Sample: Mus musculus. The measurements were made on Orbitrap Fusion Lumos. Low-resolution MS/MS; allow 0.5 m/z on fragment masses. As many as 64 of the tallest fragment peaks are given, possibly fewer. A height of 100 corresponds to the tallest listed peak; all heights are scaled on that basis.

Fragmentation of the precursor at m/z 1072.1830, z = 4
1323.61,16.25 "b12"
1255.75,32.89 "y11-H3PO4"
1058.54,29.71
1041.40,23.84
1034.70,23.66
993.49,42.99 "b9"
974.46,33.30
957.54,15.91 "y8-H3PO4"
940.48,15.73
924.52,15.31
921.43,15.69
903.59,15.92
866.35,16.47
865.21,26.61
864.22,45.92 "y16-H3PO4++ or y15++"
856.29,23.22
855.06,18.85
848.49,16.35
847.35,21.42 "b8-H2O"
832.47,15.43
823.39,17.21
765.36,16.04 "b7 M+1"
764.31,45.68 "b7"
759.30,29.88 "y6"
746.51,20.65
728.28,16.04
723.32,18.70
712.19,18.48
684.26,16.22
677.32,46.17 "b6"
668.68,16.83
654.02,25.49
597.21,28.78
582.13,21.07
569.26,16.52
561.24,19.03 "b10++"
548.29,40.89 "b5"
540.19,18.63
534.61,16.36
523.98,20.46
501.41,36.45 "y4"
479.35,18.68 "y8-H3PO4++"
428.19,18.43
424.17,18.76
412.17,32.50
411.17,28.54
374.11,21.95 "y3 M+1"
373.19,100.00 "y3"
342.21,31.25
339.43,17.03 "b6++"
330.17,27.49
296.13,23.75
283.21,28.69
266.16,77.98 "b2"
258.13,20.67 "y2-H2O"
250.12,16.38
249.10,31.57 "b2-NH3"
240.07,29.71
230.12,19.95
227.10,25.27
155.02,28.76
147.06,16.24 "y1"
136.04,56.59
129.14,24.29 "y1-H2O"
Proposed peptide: HQPGQESTQQSDVTEDGES[Phospho]PEDPSGTEGQLS[Phospho]EEEKPEK - low; or HQPGQESTQQSDVT[Phospho]EDGESPEDPSGTEGQLS[Phospho]EEEKPEK - very low; or HQPGQESTQQS[Phospho]DVTEDGESPEDPSGTEGQLS[Phospho]EEEKPEK - very low
The peaks do not settle the modification site.
Neutral mass: 4284.703 Da